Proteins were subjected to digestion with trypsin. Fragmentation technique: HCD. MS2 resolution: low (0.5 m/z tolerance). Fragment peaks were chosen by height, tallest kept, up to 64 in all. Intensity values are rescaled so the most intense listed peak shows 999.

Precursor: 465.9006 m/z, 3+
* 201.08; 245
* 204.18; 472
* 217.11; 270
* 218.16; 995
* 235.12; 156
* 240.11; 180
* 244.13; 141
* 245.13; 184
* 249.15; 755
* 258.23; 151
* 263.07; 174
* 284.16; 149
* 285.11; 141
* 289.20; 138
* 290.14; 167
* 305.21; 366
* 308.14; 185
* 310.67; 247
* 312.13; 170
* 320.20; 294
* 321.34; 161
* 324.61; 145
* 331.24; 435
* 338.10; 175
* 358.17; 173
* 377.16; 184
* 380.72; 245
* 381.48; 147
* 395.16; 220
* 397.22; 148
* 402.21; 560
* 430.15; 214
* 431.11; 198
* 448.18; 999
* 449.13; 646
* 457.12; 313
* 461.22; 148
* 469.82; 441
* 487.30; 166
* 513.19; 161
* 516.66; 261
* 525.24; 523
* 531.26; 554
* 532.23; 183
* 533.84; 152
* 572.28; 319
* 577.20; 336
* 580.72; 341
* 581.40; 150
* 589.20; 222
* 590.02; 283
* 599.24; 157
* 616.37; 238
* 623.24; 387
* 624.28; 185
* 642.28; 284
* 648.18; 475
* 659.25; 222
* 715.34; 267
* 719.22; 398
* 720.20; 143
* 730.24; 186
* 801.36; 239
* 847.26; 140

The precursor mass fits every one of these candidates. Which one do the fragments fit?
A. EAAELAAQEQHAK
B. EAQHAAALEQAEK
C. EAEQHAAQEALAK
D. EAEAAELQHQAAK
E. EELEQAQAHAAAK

Option C. b and y ions with a match: 3 for A, 6 for B, 11 for C, 5 for D and 7 for E.

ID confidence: confident
Marked peaks:
- y2, 218.16
- y3, 331.24
- y4, 402.21
- y5, 531.26
- y6, 659.25
- y8, 801.36
- y9 2+, 469.82
- b2, 201.08
- b3-H2O, 312.13
- b5-H2O, 577.20
- y5 iso1, 532.23